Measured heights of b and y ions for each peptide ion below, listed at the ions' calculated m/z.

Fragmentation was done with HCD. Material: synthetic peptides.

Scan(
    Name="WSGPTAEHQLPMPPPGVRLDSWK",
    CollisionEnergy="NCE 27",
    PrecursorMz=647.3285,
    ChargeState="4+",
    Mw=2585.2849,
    peaks=[(147.113, 4, "y1"), (274.119, 10, "b2"), (417.900, 3, "y11^3"), (420.224, 5, "y3"), (433.693, 3, "b8^2"), (493.931, 11, "y13^3"), (497.723, 3, "b9^2"), (529.293, 4, "y9^2"), (554.265, 6, "b10^2"), (577.819, 12, "y10^2"), (619.998, 3, "y16^3"), (626.346, 100, "y11^2"), (646.993, 56, "b18^3"), (668.311, 2, "b12^2"), (686.691, 2, "y18^3"), (691.866, 7, "y12^2"), (720.374, 5, "y19^3"), (740.392, 43, "y13^2"), (752.725, 16, "y20^3"), (765.364, 2, "b14^2"), (771.732, 60, "y21^3"), (796.935, 8, "y14^2"), (800.742, 40, "y22^3"), (866.379, 2, "b8"), (929.493, 2, "y16^2"), (1057.579, 6, "y9"), (1107.522, 4, "b10"), (1154.632, 10, "y10"), (1251.684, 9, "y11")]
)

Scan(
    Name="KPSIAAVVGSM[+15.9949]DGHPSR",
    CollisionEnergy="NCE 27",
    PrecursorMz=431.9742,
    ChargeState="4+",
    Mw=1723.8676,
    peaks=[(157.097, 2, "b3^2"), (175.119, 7, "y1"), (226.155, 2, "b2"), (262.151, 1, "y2"), (277.146, 4, "y5^2"), (301.464, 1, "y8^3"), (334.659, 4, "y6^2"), (353.494, 9, "y10^3"), (359.204, 40, "y3"), (408.177, 13, "y7^2"), (412.255, 1, "b9^2"), (426.271, 1, "b4"), (451.693, 18, "y8^2"), (480.204, 100, "y9^2"), (496.263, 6, "y4"), (497.308, 12, "b5"), (529.738, 42, "y10^2"), (553.284, 13, "y5"), (568.345, 70, "b6"), (579.272, 3, "y11^2"), (667.414, 61, "b7"), (668.311, 13, "y6"), (815.346, 2, "y7"), (959.400, 2, "y9")]
)

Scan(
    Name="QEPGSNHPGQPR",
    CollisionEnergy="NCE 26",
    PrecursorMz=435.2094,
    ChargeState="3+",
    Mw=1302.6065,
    peaks=[(258.108, 9, "b2"), (272.172, 4, "y2"), (277.656, 23, "y5^2"), (346.185, 2, "y6^2"), (446.723, 4, "y8^2"), (457.252, 5, "y4"), (475.234, 21, "y9^2"), (523.760, 100, "y10^2"), (554.305, 41, "y5"), (588.281, 1, "y11^2"), (691.363, 2, "y6")]
)